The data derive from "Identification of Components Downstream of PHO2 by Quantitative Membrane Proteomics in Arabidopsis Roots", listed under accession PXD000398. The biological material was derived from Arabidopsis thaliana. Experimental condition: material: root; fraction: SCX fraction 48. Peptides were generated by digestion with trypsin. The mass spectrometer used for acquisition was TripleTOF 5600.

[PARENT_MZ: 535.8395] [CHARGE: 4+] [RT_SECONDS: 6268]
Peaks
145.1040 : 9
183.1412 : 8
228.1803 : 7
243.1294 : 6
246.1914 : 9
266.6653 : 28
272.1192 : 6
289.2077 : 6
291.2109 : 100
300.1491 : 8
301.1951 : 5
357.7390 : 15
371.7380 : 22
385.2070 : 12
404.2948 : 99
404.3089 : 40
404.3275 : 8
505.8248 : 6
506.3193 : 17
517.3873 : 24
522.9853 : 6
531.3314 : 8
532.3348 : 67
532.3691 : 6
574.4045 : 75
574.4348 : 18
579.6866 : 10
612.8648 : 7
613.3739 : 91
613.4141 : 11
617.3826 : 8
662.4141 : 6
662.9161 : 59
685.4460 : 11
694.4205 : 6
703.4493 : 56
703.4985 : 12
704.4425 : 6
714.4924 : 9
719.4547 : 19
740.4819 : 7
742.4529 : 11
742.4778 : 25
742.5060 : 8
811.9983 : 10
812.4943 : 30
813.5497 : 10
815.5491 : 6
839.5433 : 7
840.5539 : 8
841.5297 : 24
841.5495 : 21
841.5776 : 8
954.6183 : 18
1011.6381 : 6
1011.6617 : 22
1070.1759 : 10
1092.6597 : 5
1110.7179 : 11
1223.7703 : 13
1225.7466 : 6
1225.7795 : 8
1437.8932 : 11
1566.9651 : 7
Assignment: [iTRAQ4plex]-K[iTRAQ4plex]DPIVLGVDVIEGILK[iTRAQ4plex]
Estimated probability: 99%
Error: +2.1 ppm
Share of listed intensity explained: 69%
Backbone bonds with an ion: 13 of 15
Precursor neutral mass: 2139.329 Da
Peaks accounted for:
| m/z | ion |
|---|---|
| 291.2109 | y(1) |
| 404.2948 | y(2) |
| 517.3873 | y(3) |
| 574.4045 | y(4) |
| 703.4493 | y(5) |
| 532.3348 | b(2) |
| 266.6653 | b(2)^2+ |
| 742.4778 | b(4) |
| 371.7380 | b(4)^2+ |
| 841.5297 | b(5) |
| 954.6183 | b(6) |
| 1011.6381 | b(7) |
| 506.3193 | b(7)^2+ |
| 1110.7179 | b(8) |
| 1225.7466 | b(9) |
| 613.3739 | b(9)^2+ |
| 662.9161 | b(10)^2+ |
| 1437.8932 | b(11) |
| 719.4547 | b(11)^2+ |
| 1566.9651 | b(12) |
| 812.4943 | b(13)^2+ |
| 685.4460 | y(5)-H2O |
| 813.5497 | a(5) |
| 531.3314 | prec-H2O^4+ |
| 385.2070 | int(LGVD) |